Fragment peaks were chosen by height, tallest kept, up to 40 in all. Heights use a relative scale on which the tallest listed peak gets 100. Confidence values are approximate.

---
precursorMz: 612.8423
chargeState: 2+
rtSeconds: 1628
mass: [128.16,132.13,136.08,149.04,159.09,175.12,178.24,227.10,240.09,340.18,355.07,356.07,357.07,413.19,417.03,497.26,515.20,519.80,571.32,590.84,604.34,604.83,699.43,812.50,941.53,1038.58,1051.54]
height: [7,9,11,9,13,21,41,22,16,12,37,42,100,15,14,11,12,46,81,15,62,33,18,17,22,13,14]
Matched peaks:
y1: 175.12
y5: 571.32
y6: 699.43
y7: 812.50
y8: 941.53
y9: 1038.58
y9++: 519.80
b3: 413.19
prec-NH3++: 604.34
PE internal: 227.10
Imm-W: 159.09
Top candidate: WPEIKPTTPR (prob. 99%)
Calculated mass: 1223.6663 Da; Backbone bonds with an ion: 6 of 9; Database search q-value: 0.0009; Residues the ladder does not order: P6-P9

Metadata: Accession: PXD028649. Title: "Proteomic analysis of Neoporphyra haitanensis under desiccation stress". organism=Pyropia haitanensis. Experimental condition: material: thalli; treatment: desiccation to 5% relative water content. Cleavage enzyme: trypsin. Data were collected with HCD fragmentation on Orbitrap Fusion Lumos.